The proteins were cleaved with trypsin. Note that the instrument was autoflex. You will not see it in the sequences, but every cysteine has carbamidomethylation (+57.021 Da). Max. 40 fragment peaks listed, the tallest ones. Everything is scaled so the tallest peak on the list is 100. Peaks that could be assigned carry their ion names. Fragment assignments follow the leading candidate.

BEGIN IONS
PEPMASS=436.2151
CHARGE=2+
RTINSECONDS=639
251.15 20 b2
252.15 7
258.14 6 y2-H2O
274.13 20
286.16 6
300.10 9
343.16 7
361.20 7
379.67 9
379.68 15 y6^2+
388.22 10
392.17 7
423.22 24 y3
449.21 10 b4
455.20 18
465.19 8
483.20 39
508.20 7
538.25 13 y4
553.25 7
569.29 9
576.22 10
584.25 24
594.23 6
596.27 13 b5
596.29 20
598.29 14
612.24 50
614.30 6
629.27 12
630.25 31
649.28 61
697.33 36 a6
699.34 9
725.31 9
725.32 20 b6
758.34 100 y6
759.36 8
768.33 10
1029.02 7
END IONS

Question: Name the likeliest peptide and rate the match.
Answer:
  IHT(-h2o)DFEK	very likely, 85%